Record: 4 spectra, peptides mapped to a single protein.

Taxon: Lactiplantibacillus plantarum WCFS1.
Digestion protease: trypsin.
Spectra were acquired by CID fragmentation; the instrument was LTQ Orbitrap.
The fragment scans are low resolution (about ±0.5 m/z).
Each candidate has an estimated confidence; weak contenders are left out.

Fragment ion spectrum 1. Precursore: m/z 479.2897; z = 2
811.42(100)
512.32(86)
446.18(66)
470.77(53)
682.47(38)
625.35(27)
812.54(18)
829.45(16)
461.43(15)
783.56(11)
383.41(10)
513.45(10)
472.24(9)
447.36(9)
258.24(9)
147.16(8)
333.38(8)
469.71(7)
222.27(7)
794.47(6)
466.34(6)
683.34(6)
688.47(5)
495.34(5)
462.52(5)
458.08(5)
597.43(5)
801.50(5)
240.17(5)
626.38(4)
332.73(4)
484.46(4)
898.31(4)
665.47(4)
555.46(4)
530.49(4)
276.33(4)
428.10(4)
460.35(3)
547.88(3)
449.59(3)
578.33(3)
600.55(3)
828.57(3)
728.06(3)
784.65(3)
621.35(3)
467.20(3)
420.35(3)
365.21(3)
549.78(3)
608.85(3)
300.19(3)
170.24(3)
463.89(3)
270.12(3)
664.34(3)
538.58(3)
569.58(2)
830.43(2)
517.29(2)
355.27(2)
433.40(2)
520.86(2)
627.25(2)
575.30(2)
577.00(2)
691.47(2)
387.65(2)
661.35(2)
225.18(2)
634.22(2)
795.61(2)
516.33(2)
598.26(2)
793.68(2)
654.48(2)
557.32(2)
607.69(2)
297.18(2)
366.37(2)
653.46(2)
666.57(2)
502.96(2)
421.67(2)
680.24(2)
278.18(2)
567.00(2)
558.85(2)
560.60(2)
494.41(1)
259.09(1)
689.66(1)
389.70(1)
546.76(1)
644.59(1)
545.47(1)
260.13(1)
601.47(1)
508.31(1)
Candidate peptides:
#1 RILELGEK (99%)
Fragment ions: y1 147.16, y2-H2O 258.24, b2 270.12, y2 276.33, y3 333.38, a3 355.27, b3-H2O 365.21, b3 383.41, y4 446.18, y4 M+1 447.36, b4-NH3 495.34, b4 512.32, b4 M+1 513.45, y5 575.30, b5 625.35, b5 M+1 626.38, b6-NH3 665.47, b6-NH3 M+1 666.57, b6 682.47, b6 M+1 683.34, y6 688.47, y6 M+1 689.66, y7-H2O or a7 783.56, b7-NH3 794.47, b7-NH3 M+1 795.61, y7 801.50, b7 811.42, b7 M+1 812.54

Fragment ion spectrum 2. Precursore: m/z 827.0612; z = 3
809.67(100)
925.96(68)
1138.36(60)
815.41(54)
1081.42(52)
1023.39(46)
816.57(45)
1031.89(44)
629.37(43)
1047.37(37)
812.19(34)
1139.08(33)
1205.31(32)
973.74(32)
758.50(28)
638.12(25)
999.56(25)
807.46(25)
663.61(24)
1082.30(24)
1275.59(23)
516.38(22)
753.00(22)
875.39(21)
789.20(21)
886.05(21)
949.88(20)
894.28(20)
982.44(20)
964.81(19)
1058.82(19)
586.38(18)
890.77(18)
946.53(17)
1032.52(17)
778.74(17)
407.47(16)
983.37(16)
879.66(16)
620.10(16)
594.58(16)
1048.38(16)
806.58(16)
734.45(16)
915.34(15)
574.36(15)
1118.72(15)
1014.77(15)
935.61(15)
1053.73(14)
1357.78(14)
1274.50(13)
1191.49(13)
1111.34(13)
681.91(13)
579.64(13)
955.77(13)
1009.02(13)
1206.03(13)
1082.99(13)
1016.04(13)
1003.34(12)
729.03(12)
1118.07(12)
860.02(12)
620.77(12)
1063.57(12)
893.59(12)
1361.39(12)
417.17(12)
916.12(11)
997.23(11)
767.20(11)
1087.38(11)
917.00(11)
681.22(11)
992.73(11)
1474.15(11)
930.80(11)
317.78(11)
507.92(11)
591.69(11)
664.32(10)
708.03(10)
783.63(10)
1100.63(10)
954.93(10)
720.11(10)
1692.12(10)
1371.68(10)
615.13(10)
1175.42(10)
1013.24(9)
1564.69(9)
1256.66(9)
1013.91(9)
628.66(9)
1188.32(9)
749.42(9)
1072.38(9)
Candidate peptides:
#1 YDSTHGTLNADVSATDDSIVVNGK (99%)
Fragment ions: y4 417.17, y5 516.38, y6 629.37, b12 2+ 638.12, b13 2+ 681.22, b15-H2O 2+ 758.50, b8 875.39, b18 2+ 925.96, y9 946.53, b19 2+ 982.44, b20-H2O 2+ or b20-NH3 2+ 1023.39, b20 2+ 1031.89, y10 1047.37, y10 M+1 1048.38, b21 2+ 1081.42, y11 1118.72, b22 2+ 1138.36, b11 1175.42, y12 1205.31, b12 1274.50, b13 1361.39

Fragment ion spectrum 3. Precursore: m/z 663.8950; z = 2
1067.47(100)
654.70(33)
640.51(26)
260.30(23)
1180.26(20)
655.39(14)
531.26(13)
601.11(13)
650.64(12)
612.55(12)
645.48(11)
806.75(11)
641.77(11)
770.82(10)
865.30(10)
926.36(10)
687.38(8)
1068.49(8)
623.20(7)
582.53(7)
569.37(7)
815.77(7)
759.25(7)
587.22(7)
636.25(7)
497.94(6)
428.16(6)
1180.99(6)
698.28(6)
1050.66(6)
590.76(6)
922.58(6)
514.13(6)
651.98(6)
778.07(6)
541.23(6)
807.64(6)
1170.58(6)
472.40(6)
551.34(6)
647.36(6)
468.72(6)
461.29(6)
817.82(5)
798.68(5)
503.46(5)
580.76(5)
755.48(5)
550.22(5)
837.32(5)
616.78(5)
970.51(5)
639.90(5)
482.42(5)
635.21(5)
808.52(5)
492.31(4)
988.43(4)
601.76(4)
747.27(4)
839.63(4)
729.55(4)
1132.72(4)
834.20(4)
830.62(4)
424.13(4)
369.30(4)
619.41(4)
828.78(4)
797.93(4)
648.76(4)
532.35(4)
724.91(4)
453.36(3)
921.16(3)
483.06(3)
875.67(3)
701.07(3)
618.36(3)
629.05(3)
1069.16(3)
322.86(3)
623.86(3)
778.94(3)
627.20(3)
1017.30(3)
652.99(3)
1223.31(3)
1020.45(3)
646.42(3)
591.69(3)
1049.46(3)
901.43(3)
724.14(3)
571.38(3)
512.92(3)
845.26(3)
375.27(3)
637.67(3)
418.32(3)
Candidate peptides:
#1 RVLISAPAGSDLK (99%)
Fragment ions: y2 260.30, b3 369.30, y3 375.27, b4 482.42, b5-H2O 551.34, b5 569.37, b6 640.51, prec-H2O 2+ 654.70, y7 687.38, b9 865.30, b11 1067.47, b11 M+1 1068.49, y12 1170.58

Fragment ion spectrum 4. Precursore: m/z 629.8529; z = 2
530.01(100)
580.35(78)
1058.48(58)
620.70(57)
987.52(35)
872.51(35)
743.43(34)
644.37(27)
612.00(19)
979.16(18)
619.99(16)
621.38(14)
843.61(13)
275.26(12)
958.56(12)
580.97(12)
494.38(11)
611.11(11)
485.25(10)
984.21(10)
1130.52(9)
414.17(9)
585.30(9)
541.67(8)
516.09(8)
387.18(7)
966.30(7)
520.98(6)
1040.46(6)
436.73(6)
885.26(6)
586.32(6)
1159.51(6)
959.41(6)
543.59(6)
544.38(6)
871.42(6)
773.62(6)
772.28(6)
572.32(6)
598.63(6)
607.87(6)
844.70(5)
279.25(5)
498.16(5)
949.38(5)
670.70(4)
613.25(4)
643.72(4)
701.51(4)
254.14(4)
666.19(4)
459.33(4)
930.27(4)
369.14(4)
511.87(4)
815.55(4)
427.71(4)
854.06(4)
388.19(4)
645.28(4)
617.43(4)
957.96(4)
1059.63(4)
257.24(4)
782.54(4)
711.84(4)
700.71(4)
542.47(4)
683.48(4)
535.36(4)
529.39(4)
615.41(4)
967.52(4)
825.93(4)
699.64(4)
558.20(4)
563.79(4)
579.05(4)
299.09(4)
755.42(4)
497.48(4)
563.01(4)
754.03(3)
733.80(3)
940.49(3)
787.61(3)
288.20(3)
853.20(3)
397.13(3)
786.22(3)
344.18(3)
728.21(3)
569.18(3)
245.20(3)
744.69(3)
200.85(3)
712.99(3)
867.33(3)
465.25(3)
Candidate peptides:
#1 VTADEVNAAIKK (99%)
Fragment ions: b3-H2O 254.14, y2 275.26, b4-H2O 369.14, b4 387.18, y4 459.33, y9-H2O 2+ 485.25, y9 2+ 494.38, b5-H2O 498.16, b5 516.09, y10 2+ 530.01, y11 2+ 580.35, prec-H2O 2+ 620.70, y6 644.37, y6 M+1 645.28, y7 743.43, b9 871.42, y8 872.51, b10 984.21, y9 987.52, y10 1058.48, y10 M+1 1059.63, y11 1159.51

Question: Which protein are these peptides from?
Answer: Glyceraldehyde-3-phosphate dehydrogenase (gapB, F9UM10).

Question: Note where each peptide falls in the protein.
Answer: RILELGEK (20-27), YDSTHGTLNADVSATDDSIVVNGK (51-74), RVLISAPAGSDLK (121-133), VTADEVNAAIKK (258-269).

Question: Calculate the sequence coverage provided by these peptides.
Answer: Coverage by residue: 57 of 340 (17%).